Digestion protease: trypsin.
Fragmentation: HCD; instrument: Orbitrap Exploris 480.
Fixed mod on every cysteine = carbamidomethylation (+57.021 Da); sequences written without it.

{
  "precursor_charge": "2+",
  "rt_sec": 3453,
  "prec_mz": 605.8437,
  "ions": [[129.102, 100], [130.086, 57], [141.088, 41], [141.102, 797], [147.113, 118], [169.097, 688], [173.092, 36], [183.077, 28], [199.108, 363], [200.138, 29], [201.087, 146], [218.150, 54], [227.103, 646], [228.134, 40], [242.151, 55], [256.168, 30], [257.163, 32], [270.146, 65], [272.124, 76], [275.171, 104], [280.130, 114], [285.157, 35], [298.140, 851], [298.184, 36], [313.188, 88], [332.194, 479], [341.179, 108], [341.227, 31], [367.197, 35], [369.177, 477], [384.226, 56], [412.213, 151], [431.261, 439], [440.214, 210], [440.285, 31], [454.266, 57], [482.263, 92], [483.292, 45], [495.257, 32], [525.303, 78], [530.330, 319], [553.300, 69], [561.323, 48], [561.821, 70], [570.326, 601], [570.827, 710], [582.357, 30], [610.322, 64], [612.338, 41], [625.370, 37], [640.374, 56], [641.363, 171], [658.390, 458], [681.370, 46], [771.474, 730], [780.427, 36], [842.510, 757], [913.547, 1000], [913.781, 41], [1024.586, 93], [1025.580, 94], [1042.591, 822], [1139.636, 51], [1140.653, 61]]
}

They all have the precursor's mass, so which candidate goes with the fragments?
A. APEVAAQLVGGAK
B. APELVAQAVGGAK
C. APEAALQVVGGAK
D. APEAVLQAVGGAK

Best fit: C
Matched b and y ion counts: 12 for A, 12 for B, 19 for C and 14 for D.

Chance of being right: 99%
Assigned peaks:
129.10	y(1)-H2O
130.09	y(1)-NH3
141.10	a(2)
147.11	y(1)
169.10	b(2)
173.09	internal-EA-CO
183.08	internal-EA-H2O
199.11	internal-PE-CO
200.14	y(2)-H2O
201.09	internal-EA
218.15	y(2)
227.10	internal-PE
228.13	internal-QV
242.15	internal-LQ
256.17	internal-AAL
257.16	y(3)-H2O
270.15	a(3)
272.12	internal-EAA
275.17	y(3)
280.13	b(3)-H2O
285.16	internal-VGGA
298.14	b(3)
313.19	internal-ALQ
332.19	y(4)
341.18	a(4)
369.18	b(4)
384.23	internal-AALQ
431.26	y(5)
440.21	b(5)
440.29	internal-LQVV
482.26	internal-PEAAL
525.30	a(6)
530.33	y(6)
553.30	b(6)
561.32	y(12)-H2O(2+)
570.33	y(12)(2+)
570.83	y(12)(2+) isotope
610.32	internal-PEAALQ
641.36	y(7)-NH3
658.39	y(7)
771.47	y(8)
780.43	b(8)
842.51	y(9)
913.55	y(10)
1024.59	y(11)-H2O
1042.59	y(11)
1139.64	y(12)